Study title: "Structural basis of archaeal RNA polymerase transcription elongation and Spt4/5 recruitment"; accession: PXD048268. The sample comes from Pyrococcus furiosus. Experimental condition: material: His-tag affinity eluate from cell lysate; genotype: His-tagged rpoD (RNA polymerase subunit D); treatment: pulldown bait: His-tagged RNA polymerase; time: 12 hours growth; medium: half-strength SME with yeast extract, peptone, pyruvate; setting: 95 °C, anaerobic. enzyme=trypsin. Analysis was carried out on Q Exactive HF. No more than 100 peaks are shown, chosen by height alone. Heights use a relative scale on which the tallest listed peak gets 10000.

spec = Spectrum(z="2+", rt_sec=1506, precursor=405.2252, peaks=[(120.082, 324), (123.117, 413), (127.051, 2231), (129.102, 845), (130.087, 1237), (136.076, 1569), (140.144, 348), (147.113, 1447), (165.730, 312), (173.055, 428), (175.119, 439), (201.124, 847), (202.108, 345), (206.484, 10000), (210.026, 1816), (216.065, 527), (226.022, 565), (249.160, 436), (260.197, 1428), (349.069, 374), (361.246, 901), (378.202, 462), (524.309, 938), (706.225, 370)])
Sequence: GDLYTLK (0.99)
PTMs: none
Share of listed intensity explained: 32%
Protein match: ASCH domain-containing protein (PF1155, Q8U1Q0)
Protein positions: 43-49
Protein's organism: Pyrococcus furiosus
Measured neutral mass: 808.436 Da
Peak labels: 129.102 is y1-H2O, 130.087 is y1-NH3, 136.076 is immonium Y, 147.113 is y1, 173.055 is b2, 260.197 is y2, 361.246 is y3, 378.202 is int LYT, 524.309 is y4